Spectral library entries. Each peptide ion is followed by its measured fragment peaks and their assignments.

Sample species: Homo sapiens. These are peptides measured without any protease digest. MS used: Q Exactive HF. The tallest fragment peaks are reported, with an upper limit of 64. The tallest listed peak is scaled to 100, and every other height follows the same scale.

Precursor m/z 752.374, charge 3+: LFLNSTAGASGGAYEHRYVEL
155.071,5
159.092,8
177.113,15
183.113,4
184.073,3 = NS-18 internal
201.124,4 = VE-28 internal
202.083,3 = NS internal
213.160,5
215.139,7
227.176,4
228.135,7 = LN internal
229.119,4 = VE internal
233.165,68 = a2
235.144,3 = YV-28 internal
239.149,3
243.134,5 = y2-18
261.160,52 = b2
263.139,3 = YV internal
283.176,6
327.202,6
371.227,5
374.245,3 = b3
375.203,6 = FLN internal
415.255,3
625.290,3
679.379,6 = y5
689.814,4
811.872,5
816.439,16 = y6
818.876,4
839.221,3
852.480,12
888.392,3
945.475,4 = y7
945.489,3
998.984,5
1072.013,5
1108.537,10 = y8
1237.603,5
1293.619,9 = y11
1294.622,9 = y11 13C
1380.653,32 = y12
1449.660,5
1489.833,4
1508.706,52 = y14
1579.752,21 = y15
1580.740,31
1662.792,5 = y16-18
1680.801,26 = y16
1732.815,8 = b17
1735.813,5
1750.798,13 = y17-17
1751.971,7
1767.828,24 = y17
1768.831,36 = y17 13C
1846.845,5
1864.855,45 = y18-17
1881.873,100 = y18
1976.939,4 = b19-18
1977.933,25 = b19-17
1994.954,98 = b19
2091.045,5
2236.565,4
2256.106,6
Confidence: 0.99

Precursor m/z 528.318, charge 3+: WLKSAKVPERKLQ
110.072,4
120.081,6
129.103,23
130.050,7 = y1-17
130.737,8
136.076,99
147.077,22 = y1
159.092,16 = immonium W
184.073,7
187.108,12
191.118,6
215.103,9
219.113,11
226.119,5
237.091,3
239.103,20
243.149,4
255.150,10
259.123,4
263.154,4
272.176,21 = a2
289.163,3
293.114,6
300.171,4 = b2
310.140,50
339.113,5
382.177,4
426.234,5
460.131,4
470.260,6
496.324,4
514.335,4
531.265,4
534.830,4 = y9(2+)
544.358,5 = y4
610.807,4
619.812,4
669.165,4
686.190,4
704.201,6
753.425,6 = y6-17
767.412,4
770.453,100 = y6
785.504,3
800.259,4
817.283,3
836.437,28
854.448,14
869.522,15 = y7
902.430,5
1030.528,10
1141.568,4
1155.687,33 = y10
1255.639,37
1265.754,6
1283.781,87 = y11
1368.724,7
1396.865,29 = y12
1408.868,5
1436.873,4 = b12
1537.924,15
1547.907,6
1565.917,20
1582.936,67 = parent
Confidence: 0.99

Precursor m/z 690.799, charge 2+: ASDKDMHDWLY
110.072,5 = immonium H
120.081,9
129.103,13
130.066,12
130.770,4
130.780,3
130.794,16
130.807,7
131.082,5 = a2
133.061,5
133.086,3
136.076,20 = immonium Y
159.077,6 = b2
159.092,19 = immonium W
165.055,5
173.129,4
182.082,19 = y1
195.113,3
201.124,5
226.119,5
242.151,9
269.114,9
272.177,5 = WL-28 internal
279.158,3
295.166,12 = y2
300.171,3 = WL internal
302.114,6 = DW internal
309.182,3
316.151,4
431.237,3
455.225,7
485.261,5
517.226,7 = b5
519.314,3
520.717,3
530.224,6
544.221,5
552.276,4
633.299,5
635.305,5
648.267,3 = b6
649.330,6
762.403,3
785.325,10 = b7
811.379,3
828.369,3
900.353,100 = b8
928.361,5
957.374,3
961.425,4
996.453,6
1041.441,9
1058.436,53 = a9
1068.414,4 = b9-18
1070.458,5
1086.433,56 = b9
1128.480,4
1153.508,5
1171.522,12 = a10
1181.508,3 = b10-18
1199.514,27 = b10
1227.580,3
1380.586,9 = parent
1500.804,9
Confidence: 0.99